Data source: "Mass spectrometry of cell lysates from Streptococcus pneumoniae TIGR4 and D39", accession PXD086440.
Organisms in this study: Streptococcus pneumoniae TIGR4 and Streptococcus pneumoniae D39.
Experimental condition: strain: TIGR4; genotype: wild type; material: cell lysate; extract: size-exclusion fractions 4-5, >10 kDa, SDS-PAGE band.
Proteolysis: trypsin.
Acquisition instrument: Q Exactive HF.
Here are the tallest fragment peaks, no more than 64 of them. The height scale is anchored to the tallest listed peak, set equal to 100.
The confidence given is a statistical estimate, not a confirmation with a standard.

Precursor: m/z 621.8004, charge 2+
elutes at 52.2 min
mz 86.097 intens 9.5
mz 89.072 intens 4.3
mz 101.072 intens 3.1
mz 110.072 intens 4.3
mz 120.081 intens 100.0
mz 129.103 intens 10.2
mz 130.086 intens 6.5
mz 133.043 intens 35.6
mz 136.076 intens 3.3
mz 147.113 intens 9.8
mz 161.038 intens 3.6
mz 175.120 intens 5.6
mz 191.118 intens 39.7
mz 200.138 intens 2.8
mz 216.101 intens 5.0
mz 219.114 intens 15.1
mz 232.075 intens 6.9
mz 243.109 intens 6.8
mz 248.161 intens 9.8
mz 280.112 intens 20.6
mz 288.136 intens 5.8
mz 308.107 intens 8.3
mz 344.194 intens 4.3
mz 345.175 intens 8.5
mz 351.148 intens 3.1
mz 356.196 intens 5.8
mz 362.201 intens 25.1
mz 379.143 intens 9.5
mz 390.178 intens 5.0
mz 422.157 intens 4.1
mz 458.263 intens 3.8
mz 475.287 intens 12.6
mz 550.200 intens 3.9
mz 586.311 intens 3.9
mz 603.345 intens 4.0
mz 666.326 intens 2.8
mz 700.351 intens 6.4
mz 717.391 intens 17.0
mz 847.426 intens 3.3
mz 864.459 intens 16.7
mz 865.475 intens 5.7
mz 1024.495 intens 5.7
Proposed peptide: FAC[Carbamidomethyl]FNQINTK
Conf.: 99%
Other possibilities: none in contention
Mods: carbamidomethylation on C3 | Molecular formula: C55H83N15O16S | Monoisotopic mass: 1241.5863 Da | Backbone bonds with an ion: 8 of 9 | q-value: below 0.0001 | Species: Streptococcus pneumoniae | Measured neutral mass: 1241.586 Da | Residues whose order the peaks leave open: F1-A2
Fragment assignments:
ion	m/z
y1	147.113
y2	248.161
y3	362.201
y4	475.287
y5	603.345
y6	717.391
y7	864.459
y8	1024.495
b2	219.114
b3	379.143
y1-H2O	129.103
y1-NH3	130.086
y3-H2O	344.194
y3-NH3	345.175
y4-NH3	458.263
y5-NH3	586.311
y6-NH3	700.351
y7-NH3	847.426
a2	191.118
a3	351.148
int AC[Carbamidomethyl]	232.075
int NQ	243.109
int C[Carbamidomethyl]F-CO	280.112
int C[Carbamidomethyl]F	308.107
int NQI	356.196
int FNQ	390.178
imm. L/I	86.097
imm. Q	101.072
imm. F	120.081
imm. C(cam)	133.043